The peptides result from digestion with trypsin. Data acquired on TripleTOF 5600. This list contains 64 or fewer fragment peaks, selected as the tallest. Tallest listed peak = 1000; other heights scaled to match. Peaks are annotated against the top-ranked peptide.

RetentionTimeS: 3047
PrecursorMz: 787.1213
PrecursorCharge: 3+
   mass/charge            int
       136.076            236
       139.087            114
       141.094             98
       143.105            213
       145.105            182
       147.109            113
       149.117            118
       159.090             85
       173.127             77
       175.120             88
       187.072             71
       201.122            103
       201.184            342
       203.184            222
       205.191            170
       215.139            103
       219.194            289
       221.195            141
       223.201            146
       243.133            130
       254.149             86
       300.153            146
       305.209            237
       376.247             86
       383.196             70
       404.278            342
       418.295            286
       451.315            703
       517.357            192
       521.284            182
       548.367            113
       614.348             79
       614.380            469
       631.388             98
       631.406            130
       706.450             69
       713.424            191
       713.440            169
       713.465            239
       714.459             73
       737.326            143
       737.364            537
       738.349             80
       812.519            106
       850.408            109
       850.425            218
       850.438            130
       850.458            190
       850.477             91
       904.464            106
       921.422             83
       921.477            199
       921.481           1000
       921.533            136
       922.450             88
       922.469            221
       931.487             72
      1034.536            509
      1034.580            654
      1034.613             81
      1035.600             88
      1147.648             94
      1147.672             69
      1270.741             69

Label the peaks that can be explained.
136.076 [Y immonium], 300.153 [internal-LEG], 451.315 [y_1+], 521.284 [b_2+], 614.380 [y_2+], 713.440 [y_3+], 737.364 [b_4+], 812.519 [y_4+], 850.438 [b_5+], 921.481 [b_6+], 1034.580 [b_7+], 1147.648 [b_8+]

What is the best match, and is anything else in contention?
[+304.2054]-TDSEIALLEGLTVVYK[+304.2054]
Chance of being right: 99%

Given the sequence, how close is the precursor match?
Computed m/z 787.1242, giving -3.7 ppm error.

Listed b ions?
b2, b4, b5, b6, b7 and b8.